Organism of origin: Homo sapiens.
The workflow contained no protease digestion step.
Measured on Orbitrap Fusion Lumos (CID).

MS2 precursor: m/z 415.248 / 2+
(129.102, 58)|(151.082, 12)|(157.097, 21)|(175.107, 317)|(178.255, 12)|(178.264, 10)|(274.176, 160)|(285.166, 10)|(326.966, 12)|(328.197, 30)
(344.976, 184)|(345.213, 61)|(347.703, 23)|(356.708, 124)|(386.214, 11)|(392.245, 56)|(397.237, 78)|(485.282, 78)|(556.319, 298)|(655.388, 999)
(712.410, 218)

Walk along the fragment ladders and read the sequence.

A precursor at m/z 415.248 with charge 2+ means a neutral mass of 828.481 Da.

Beginning at water plus a proton (19.018), read the y ions from the C-terminus:
y(n) 175.107: +156.089 = perhaps R, or G + V (order unknown)
y(n) 274.176: +99.069 = V
y(n) 345.213: +71.037 = A
From: last y ion; to: whole peptide (MH+); difference: 484.28 = an unassigned stretch

The b series is read from the N-terminus and starts from a proton (1.007):
b2 285.166: +284.159 = perhaps Q + R (order unknown)
b3 386.214: +101.048 = T
b4 485.282: +99.068 = V
b5 556.319: +71.037 = A
b6 655.388: +99.069 = V
b7 712.410: +57.022 = G
From the last b ion up to MH+ less water: 99.07 = V

Together the steps give <gap 284.159>TVAVGV, with each open stretch written as its mass.

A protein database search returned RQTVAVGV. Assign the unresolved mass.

RQ accounts for the 284.159 gap (calc. 284.160).
Peptide mass: 828.482 Da (calculated).

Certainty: confident, 99%
Marked peaks: y2-H2O = 157.097, y2 = 175.107, y3 = 274.176, b2 = 285.166, b6++ = 328.197, y4 = 345.213, b7-H2O++ = 347.703, b7++ = 356.708, b3 = 386.214, b4 = 485.282, b5 = 556.319, b6 = 655.388, b7 = 712.410